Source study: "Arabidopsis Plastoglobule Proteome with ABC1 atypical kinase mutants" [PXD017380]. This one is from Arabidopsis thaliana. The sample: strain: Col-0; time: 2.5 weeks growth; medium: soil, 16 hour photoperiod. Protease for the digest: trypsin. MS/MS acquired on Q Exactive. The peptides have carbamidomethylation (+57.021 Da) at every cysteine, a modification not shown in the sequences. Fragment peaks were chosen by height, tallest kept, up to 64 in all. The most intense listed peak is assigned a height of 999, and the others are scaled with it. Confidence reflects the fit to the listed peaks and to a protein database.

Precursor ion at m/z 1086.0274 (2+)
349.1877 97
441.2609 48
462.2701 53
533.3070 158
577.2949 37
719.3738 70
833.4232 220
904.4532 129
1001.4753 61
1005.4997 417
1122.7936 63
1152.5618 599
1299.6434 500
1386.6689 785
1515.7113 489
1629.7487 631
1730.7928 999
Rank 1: ALAGQTNESFFTANADALSSR, 0.99
Modified residues: none
Intensity explained: 97%
Bonds covered: 13 of 20
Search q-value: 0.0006
Residues the ladder does not order: A1-Q5, A15-D16, S19-R21
Fragment assignments: 1730.7928: y16; 1386.6689: y13; 1629.7487: y15; 1152.5618: y11; 1299.6434: y12; 1515.7113: y14; 1005.4997: y10; 833.4232: y8; 533.3070: y5; 904.4532: y9; 349.1877: y3; 719.3738: y7; 1001.4753: b10-18; 462.2701: y4